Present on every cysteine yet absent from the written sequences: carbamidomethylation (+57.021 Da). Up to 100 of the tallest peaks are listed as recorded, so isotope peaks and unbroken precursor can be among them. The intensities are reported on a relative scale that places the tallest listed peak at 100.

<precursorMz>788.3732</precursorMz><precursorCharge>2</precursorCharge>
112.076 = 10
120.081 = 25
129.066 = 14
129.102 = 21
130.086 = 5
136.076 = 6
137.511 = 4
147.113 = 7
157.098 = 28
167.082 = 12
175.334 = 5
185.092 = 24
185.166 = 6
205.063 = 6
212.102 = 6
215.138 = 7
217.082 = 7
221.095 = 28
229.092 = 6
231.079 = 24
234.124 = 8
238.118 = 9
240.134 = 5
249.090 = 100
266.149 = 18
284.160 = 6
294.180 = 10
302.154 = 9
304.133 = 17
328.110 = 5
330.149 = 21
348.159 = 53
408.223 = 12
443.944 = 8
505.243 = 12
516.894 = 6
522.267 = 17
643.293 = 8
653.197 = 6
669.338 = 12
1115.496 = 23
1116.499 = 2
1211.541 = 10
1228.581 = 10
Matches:
1) M[Oxidation]TVLTDTEFNNFK | high, 99%
Mods: oxidation on M1; Precursor mass error: +2.0 ppm; Explained intensity: 68%; Bonds covered: 8 of 12; Protein: protein-glutamate O-methyltransferase (cheR, A0A0B7GS86); Protein positions: 1-13; Measured neutral mass: 1574.732 Da; Order not shown by the fragments: M1-T2, T5-E8
Ions assigned: 147.113 -> y1, 294.180 -> y2, 408.223 -> y3, 522.267 -> y4, 669.338 -> y5, 1115.496 -> y9, 1228.581 -> y10, 249.090 -> b2, 348.159 -> b3, 129.102 -> y1-H2O, 130.086 -> y1-NH3, 505.243 -> y4-NH3, 185.092 -> b2-CH4SO, 231.079 -> b2-H2O, 284.160 -> b3-CH4SO, 330.149 -> b3-H2O, 221.095 -> a2, 215.138 -> LT internal, 217.082 -> TD internal, 229.092 -> NN internal, 120.081 -> immonium F, 1116.499 -> y9 isotope

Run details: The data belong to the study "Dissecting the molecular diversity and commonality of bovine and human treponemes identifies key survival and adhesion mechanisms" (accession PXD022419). Sample conditions: material: cell pellet. The proteins had been digested by trypsin. Measured on Q Exactive.